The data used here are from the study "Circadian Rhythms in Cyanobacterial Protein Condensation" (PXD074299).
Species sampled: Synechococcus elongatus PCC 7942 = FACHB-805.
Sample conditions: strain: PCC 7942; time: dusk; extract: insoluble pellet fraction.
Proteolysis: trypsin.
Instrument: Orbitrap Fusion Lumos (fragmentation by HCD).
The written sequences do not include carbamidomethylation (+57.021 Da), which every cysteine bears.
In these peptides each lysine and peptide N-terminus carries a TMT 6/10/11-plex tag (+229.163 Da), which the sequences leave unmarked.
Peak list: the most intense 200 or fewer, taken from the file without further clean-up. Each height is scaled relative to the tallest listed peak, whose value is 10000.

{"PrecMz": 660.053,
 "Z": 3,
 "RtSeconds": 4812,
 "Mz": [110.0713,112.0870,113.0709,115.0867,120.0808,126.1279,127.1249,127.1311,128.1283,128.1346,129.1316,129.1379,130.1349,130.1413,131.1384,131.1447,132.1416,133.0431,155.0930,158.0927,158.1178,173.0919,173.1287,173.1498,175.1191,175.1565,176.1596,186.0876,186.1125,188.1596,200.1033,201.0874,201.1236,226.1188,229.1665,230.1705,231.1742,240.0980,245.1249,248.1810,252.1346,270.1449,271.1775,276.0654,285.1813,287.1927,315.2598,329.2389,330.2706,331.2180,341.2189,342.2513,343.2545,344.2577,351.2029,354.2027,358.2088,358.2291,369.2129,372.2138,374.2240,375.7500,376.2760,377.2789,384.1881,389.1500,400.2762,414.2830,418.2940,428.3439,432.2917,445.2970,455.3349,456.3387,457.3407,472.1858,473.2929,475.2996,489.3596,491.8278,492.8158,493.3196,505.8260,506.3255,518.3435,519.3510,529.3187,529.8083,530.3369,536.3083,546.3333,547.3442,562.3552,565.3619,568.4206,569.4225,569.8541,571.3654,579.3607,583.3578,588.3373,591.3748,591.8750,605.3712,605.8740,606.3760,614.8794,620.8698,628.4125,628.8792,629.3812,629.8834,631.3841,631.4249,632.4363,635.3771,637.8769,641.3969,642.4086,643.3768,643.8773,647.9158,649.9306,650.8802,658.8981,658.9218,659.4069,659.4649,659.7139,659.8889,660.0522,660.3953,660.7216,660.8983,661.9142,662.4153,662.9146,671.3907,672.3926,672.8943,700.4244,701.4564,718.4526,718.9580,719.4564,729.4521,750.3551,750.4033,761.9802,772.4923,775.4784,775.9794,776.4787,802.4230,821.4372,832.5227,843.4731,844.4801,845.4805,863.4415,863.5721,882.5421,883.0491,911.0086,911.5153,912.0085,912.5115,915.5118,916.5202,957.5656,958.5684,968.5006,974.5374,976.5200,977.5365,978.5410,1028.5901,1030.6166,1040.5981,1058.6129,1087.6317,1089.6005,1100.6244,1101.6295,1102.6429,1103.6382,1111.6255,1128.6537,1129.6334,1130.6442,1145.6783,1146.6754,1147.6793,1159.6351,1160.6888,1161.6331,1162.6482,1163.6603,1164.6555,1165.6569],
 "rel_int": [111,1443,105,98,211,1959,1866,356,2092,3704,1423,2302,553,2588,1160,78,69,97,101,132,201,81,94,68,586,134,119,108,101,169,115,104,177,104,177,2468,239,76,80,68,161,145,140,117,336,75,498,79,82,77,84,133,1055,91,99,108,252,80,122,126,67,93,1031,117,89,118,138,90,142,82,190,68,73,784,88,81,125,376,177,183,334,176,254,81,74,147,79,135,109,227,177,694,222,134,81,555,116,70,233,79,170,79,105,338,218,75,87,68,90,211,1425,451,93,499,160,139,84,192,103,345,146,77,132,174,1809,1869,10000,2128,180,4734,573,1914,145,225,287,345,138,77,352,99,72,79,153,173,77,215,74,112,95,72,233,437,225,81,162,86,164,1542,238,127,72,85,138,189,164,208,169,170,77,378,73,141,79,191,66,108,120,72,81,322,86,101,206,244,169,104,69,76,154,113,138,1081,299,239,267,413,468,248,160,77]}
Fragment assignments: 128.1346 reporter ion, 130.1413 reporter ion, 230.1705 intact tag, 129.1379 reporter ion, 128.1283 reporter ion, 126.1279 reporter ion, 127.1249 reporter ion, 129.1316 reporter ion, 131.1384 reporter ion, 376.2760 y1, 660.0522 precursor³⁺, 130.1349 reporter ion, 127.1311 reporter ion, 672.3926 b7²⁺, 505.8260 b4²⁺, 231.1742 intact tag isotope, 579.3607 b5²⁺, 536.3083 y2, 120.0808 Imm-F, 432.2917 b3²⁺, 821.4372 y5, 968.5006 y6, 635.3771 y3, 377.2789 y1 isotope, 750.4033 y4, 672.8943 b7²⁺ isotope, 133.0431 Imm-C(cam), 375.7500 b2²⁺, 614.8794 b6²⁺, 506.3255 b4²⁺ isotope, 131.1447 reporter ion, 863.5721 b3, 132.1416 reporter ion isotope
What it could be:
  KYLFFADVCK	90%
Chemical formula: C86[13C]12H151N16[15N]3O21S
Intensity explained: 31%
Backbone bonds with an ion: 8 of 9
Taxon: Synechococcus elongatus
Precursor neutral mass: 1977.137 Da
Order not fixed by the main ion series: K1-Y2